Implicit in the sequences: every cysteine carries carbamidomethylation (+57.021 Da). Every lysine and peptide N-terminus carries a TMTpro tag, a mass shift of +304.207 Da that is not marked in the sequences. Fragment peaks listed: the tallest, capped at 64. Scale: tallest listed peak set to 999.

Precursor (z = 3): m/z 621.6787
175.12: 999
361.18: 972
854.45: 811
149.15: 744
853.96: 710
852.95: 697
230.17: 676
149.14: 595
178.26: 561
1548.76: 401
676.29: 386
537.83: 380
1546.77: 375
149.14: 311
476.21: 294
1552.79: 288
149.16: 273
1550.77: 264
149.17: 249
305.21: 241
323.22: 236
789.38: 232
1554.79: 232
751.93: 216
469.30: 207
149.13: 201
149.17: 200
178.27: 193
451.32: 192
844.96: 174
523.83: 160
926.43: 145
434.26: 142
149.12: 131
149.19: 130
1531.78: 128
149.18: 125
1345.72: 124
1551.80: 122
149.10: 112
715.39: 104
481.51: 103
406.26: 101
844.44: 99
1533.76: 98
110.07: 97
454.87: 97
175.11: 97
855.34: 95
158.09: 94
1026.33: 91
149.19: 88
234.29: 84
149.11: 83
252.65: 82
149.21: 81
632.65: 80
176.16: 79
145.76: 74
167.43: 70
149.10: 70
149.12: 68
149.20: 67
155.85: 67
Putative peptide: EAKHIAEDADR (very strong)
Precursor mass error: -0.0 ppm; Intensity explained: 30%; Cleavages seen: 7 of 10; From protein: Tropomyosin alpha-1 chain (Tpm1, P58771); Measured neutral mass: 1862.014 Da; Stretches of unproven order: A2-K3, A6-E7, A9-D10
Annotated peaks: Imm-H = 110.07, y1-NH3 = 158.09, y1 = 175.12, intact tag = 305.21, y3 = 361.18, a1 = 406.26, b1 = 434.26, b3²⁺ = 469.30, y4 = 476.21, b4²⁺ = 537.83, y6 = 676.29, y10²⁺ = 715.39, b8²⁺ = 751.93, y7 = 789.38, b10²⁺ = 844.96, y8 = 926.43

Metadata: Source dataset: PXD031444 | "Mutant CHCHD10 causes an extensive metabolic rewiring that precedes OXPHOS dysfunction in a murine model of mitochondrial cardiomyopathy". In terms of species, the sample is from Mus musculus. The sample was digested using trypsin. Acquisition details: instrument Orbitrap Fusion Lumos, fragmentation HCD.